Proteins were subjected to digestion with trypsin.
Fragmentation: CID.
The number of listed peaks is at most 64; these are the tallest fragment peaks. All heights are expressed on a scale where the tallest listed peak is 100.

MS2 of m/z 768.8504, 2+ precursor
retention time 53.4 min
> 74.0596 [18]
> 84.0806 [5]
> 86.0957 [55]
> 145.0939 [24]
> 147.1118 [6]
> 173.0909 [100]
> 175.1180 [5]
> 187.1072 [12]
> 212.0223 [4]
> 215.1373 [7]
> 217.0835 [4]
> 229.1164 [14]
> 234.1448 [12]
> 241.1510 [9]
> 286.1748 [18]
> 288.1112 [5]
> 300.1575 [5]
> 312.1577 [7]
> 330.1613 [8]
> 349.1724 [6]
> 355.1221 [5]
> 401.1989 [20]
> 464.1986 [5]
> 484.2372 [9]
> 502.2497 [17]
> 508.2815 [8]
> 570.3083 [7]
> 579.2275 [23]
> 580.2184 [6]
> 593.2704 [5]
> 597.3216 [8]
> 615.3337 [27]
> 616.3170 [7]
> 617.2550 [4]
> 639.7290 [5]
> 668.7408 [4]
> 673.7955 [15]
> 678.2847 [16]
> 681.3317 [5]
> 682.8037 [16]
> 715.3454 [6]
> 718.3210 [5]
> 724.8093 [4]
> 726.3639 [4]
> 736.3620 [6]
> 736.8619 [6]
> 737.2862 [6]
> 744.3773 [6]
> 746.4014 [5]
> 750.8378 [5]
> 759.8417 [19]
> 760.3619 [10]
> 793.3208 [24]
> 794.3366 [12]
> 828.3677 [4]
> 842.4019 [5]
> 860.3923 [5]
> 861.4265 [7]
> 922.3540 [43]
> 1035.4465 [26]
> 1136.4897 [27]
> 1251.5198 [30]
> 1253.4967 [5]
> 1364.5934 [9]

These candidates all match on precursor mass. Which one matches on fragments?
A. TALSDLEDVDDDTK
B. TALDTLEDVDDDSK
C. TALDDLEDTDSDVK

B - TALDTLEDVDDDSK.

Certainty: high
Peak identities: 173.0909 -> b2, 86.0957 -> immonium L/I, 922.3540 -> y8, 1251.5198 -> y11, 615.3337 -> b6, 1136.4897 -> y10, 1035.4465 -> y9, 793.3208 -> y7, 579.2275 -> y5, 401.1989 -> b4, 759.8417 -> parent-H2O++, 286.1748 -> b3, 74.0596 -> a1, 502.2497 -> b5, 682.8037 -> y12++, 678.2847 -> y6, 673.7955 -> y12-H2O++, 229.1164 -> internal-LD, 234.1448 -> y2, 484.2372 -> b5-H2O, 1364.5934 -> y12, 597.3216 -> b6-H2O, 215.1373 -> internal-TL, 147.1118 -> y1, 744.3773 -> b7, 349.1724 -> y3, 464.1986 -> y4, 718.3210 -> y13++, 84.0806 -> immonium K-NH3, 726.3639 -> b7-H2O, 617.2550 -> y11-H2O++